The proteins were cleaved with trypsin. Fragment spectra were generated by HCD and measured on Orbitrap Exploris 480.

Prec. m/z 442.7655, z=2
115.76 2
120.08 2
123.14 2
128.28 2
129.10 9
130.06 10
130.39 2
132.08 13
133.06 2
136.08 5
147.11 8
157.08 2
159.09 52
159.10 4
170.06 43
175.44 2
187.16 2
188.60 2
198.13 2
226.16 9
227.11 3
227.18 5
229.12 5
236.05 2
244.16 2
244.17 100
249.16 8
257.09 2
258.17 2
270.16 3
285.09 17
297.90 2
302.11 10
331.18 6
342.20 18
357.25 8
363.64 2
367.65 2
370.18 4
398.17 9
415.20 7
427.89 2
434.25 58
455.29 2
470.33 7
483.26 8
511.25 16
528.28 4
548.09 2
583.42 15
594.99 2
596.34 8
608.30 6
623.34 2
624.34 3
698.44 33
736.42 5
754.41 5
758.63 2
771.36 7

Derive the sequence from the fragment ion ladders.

The neutral mass is 883.516 Da for the 2+ precursor at m/z 442.7655.

y series, C-terminal end first, starting from the mass of water plus a proton (19.018):
y1 147.11: +128.09 = K
y2 244.17: +97.06 = P
y3 357.25: +113.08 = L/I
y4 470.33: +113.08 = L/I
y5 583.42: +113.09 = L/I
y6 698.44: +115.02 = D
Step from the last y ion to MH+: 186.08 = W

Beginning at a proton (1.007), read the b ions from the N-terminus:
b2 302.11: +301.10 = possibly D + W
b3 415.20: +113.09 = L/I
b4 528.28: +113.08 = L/I
How far from the last b ion to MH+ minus water? 338.23 = an unread stretch

The peptide that matches is WDLLIPK, with a calculated mass of 883.517 Da. The ladders do not distinguish L from I.

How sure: 0.99
Labelled peaks:
- y1-H2O, 129.10
- y1, 147.11
- imm W, 159.09
- y2-H2O, 226.16
- int. LL, 227.18
- int. DL, 229.12
- y2, 244.17
- b2, 302.11
- int. DLL, 342.20
- y3, 357.25
- b3, 415.20
- precursor-NH3²⁺, 434.25
- int. DLLI, 455.29
- y4, 470.33
- b4, 528.28
- y5, 583.42
- y6, 698.44